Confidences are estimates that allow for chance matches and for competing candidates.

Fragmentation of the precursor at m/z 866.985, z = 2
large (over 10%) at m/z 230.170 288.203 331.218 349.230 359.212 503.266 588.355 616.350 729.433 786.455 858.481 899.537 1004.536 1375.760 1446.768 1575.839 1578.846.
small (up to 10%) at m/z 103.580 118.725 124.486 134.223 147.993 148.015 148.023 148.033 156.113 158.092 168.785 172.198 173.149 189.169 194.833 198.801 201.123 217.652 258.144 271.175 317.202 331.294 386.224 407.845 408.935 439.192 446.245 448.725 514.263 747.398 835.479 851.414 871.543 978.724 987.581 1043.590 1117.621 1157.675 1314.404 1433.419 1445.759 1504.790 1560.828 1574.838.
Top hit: (+229.16)-ESGLLGISGLSSDLR
Posterior probability: 99%
Mods: a TMT 6/10/11-plex tag on the N-terminus
Elemental formula: C71[13C]4H130N19[15N]O26
Backbone bonds with an ion: 10 of 14
Order not fixed by the main ion series: L10-D13, L14-R15
Annotation:
- y2, 288.203
- y7, 747.398
- y10, 1004.536
- y11, 1117.621
- b1, 359.212
- b2, 446.245
- b3, 503.266
- b4, 616.350
- b5, 729.433
- b6, 786.455
- b7, 899.537
- b9, 1043.590
- b13, 1445.759
- y1-17, 158.092
- y2-17, 271.175
- a1, 331.218
- a4, 588.355
- a7, 871.543
- IS internal, 201.123
- SGL internal, 258.144
- whole tag, 230.170

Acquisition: The proteins had been digested by trypsin. Acquisition was done on Orbitrap Fusion Lumos.